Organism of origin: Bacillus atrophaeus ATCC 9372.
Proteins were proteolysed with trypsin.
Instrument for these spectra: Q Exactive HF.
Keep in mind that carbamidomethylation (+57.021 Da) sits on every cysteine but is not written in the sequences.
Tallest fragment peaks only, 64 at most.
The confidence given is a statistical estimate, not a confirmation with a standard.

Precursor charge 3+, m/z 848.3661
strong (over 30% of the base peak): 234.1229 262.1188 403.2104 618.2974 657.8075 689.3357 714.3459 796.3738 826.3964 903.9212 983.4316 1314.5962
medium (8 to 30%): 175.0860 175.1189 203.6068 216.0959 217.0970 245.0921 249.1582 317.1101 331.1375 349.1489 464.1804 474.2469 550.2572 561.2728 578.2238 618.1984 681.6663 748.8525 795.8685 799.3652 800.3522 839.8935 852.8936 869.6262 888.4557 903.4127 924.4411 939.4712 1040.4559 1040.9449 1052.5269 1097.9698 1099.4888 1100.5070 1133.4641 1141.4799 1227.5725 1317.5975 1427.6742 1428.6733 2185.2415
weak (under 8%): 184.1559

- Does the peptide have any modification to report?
  None to report.

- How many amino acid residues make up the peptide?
  It contains 22 residues.

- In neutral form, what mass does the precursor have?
  2542.076 Da, from (m/z − 1.00728) × 3.

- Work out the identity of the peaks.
  175.12 y1; 216.10 int. TN; 234.12 a2; 245.09 b2-NH3; 262.12 b2; 317.11 int. SDN; 331.14 b3-H2O; 349.15 b3; 403.21 y3; 464.18 b4; 474.25 y4; 550.26 y10 2+; 561.27 y5; 578.22 b5; 618.30 y6; 657.81 y12 2+; 689.34 y7; 714.35 y13 2+; 795.87 y14 2+; 796.37 y14 2+ 13C; 826.40 y8; 852.89 y15 2+; 903.41 y16 2+; 903.92 y16 2+ 13C; 939.47 y9; 983.43 y17 2+; 1040.46 y18 2+; 1097.97 y19 2+; 1099.49 y10; 1141.48 y20 2+; 1227.57 y11; 1314.60 y12; 1427.67 y13; 1428.67 y13 13C

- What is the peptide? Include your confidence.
  NFSDNCTNYISQCLHAGSAPMR, firm

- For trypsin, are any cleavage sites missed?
  No site was missed.